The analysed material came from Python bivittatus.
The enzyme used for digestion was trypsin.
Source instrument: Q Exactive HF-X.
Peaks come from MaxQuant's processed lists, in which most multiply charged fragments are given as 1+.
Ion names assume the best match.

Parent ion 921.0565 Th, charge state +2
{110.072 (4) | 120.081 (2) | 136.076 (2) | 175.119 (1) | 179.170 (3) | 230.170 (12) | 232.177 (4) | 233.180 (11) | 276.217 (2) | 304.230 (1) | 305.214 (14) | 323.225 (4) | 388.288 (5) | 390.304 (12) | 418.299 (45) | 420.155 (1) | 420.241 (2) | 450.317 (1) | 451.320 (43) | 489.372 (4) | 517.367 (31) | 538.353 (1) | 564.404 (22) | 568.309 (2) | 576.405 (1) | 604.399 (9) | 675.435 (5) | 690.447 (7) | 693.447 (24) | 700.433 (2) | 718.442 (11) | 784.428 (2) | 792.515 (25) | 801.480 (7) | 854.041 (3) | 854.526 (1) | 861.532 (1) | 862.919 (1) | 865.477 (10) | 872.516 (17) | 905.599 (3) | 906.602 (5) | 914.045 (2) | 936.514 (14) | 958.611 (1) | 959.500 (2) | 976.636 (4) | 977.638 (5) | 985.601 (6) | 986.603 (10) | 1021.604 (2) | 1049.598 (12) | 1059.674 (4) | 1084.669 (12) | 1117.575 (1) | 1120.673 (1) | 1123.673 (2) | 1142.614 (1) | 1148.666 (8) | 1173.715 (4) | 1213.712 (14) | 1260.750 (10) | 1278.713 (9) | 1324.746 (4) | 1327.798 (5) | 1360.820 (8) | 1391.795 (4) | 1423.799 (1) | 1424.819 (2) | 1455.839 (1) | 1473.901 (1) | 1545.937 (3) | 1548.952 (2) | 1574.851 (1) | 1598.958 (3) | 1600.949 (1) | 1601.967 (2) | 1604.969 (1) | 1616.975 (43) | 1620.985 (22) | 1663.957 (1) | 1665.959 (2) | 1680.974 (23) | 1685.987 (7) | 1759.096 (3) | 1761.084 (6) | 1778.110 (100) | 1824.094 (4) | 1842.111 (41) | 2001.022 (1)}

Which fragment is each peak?
305.214 cleaved tag
390.304 a1
418.299 b1
420.155 int SNM(ox)A
451.320 y1
489.372 a2
517.367 b2
564.404 y2
576.405 a3
604.399 b3
675.435 y3-H2O
690.447 a4
693.447 y3
700.433 b4-H2O
718.442 b4
792.515 y4
801.480 b5-CH4SO
865.477 b5
872.516 b6-CH4SO
905.599 y5
936.514 b6
976.636 y6
985.601 b7-CH4SO
1021.604 a7
1049.598 b7
1059.674 y7-CH4SO
1084.669 b8-CH4SO
1120.673 a8
1123.673 y7
1148.666 b8
1173.715 y8-CH4SO
1213.712 b9-CH4SO
1260.750 y9-CH4SO
1324.746 y9

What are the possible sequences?
#1 (tmtpro)-LVSNM(ox)AIVEIK(tmtpro) (prob. 0.99)

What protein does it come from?
Alpha-2-macroglobulin-like (LOC103048567, A0A9F5J193), residues 1454 to 1464; the same sequence is also encoded elsewhere (other genes: 1).

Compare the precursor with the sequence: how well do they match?
That is an error of -0.2 ppm, since the calculated m/z is 921.0567.